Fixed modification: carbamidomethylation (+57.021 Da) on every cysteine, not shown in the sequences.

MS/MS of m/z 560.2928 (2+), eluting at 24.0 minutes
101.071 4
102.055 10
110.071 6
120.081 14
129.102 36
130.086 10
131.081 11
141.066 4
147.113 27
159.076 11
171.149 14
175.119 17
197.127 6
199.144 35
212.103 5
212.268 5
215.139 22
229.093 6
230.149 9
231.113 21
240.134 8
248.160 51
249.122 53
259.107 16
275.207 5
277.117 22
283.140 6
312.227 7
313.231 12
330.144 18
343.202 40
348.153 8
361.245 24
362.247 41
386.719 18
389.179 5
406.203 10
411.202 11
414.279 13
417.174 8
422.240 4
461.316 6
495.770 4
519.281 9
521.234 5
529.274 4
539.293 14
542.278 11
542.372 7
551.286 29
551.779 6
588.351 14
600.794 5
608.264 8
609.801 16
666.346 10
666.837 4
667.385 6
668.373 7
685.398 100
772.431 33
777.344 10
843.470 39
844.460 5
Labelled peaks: 147.113: y(1) | 275.207: y(2) | 588.351: y(5) | 685.398: y(6) | 343.202: y(6) 2+ | 772.431: y(7) | 386.719: y(7) 2+ | 843.470: y(8) | 422.240: y(8) 2+ | 495.770: y(9) 2+ | 277.117: b(2) | 348.153: b(3) | 129.102: y(1)-H2O | 130.086: y(1)-NH3 | 668.373: y(6)-NH3 | 259.107: b(2)-H2O | 330.144: b(3)-H2O | 417.174: b(4)-H2O | 102.055: a(1) | 249.122: a(2) | 551.286: parent-H2O 2+ | 551.779: parent-NH3 2+ | 131.081: int(AS-CO) | 141.066: int(AS-H2O) | 159.076: int(AS) | 283.140: int(PGQ) | 411.202: int(PGQQ) | 539.293: int(PGQQK) | 101.071: Q immonium | 120.081: F immonium
ID: EFASPGQQKK
Confidence: almost certain
Modifications: none
Molecular formula: C49H78N14O16
Mass error: -0.9 ppm
Matched intensity: 58%
Bonds covered: 7 of 9
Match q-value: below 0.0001

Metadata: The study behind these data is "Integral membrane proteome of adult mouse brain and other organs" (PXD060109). Organism(s): Mus musculus. The digesting enzyme was trypsin.